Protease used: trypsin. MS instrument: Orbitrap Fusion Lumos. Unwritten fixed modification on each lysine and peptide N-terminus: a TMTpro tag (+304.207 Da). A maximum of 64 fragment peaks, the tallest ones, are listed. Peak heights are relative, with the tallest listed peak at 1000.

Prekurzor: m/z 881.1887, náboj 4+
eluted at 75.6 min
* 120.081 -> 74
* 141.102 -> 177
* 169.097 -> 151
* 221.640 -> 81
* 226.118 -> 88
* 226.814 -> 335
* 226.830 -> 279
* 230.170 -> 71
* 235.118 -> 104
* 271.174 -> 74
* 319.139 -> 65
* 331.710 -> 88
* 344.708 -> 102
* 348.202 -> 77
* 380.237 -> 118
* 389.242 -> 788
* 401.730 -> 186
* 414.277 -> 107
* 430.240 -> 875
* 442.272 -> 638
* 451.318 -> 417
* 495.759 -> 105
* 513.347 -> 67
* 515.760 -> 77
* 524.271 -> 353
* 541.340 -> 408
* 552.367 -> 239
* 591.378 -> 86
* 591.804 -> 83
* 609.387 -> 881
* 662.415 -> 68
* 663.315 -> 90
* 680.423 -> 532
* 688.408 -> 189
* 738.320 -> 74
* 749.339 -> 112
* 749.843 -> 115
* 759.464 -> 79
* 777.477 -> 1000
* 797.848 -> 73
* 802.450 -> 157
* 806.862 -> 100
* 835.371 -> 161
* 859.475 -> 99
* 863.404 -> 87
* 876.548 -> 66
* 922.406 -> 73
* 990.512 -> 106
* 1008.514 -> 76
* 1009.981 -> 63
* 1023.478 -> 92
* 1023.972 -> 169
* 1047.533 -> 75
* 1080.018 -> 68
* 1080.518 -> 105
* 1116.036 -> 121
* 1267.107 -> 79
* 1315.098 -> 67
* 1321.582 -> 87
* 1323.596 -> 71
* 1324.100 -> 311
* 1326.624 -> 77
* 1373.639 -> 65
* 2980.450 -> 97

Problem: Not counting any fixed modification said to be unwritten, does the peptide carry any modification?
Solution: No, nothing to report.

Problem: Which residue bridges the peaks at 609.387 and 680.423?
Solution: The residue matching the gap of 71.036 is alanine (A), residue mass 71.037.

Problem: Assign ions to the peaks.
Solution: 120.08 imm F, 141.10 int. PA-CO, 169.10 int. PA, 221.64 b1 2+, 226.12 int. PAG, 235.12 int. PH, 271.17 b2 2+, 319.14 int. FNG, 331.71 y4-H2O 2+, 344.71 b3 2+, 348.20 int. PHL, 380.24 y5-H2O 2+, 389.24 y5 2+, 401.73 b4 2+, 414.28 a1, 430.24 b5 2+, 442.27 b1, 451.32 y1, 495.76 b6 2+, 513.35 a2, 515.76 b7-NH3 2+, 524.27 b7 2+, 541.34 b2, 552.37 y2, 591.38 y3-H2O, 609.39 y3, 662.42 y4-H2O, 663.32 b9 2+, 680.42 y4, 688.41 b3, 749.34 b11 2+, 749.84 b11 2+ M+1, 759.46 y5-H2O, 777.48 y5, 797.85 b12-NH3 2+, 802.45 b4, 859.48 b5, 876.55 y6, 990.51 b6, 1023.48 b16 2+, 1023.97 b16 2+ M+1, 1047.53 b7, 1080.02 b17 2+, 1080.52 b17 2+ M+1, 1315.10 b21-NH3 2+, 1323.60 b21 2+

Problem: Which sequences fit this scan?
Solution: HVFNGMGYDGDNISPHLAWDDVPAGTK - 99%

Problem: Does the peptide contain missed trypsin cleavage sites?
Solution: None present.

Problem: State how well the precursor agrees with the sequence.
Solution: Compared with the calculated m/z (881.1905), the error amounts to -2.1 ppm.

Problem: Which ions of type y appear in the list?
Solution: y1, y2, y3, y4, y5 and y6.

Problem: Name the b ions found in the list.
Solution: b1, b2, b3, b4, b5, b6, b7, b9, b11, b16, b17 and b21.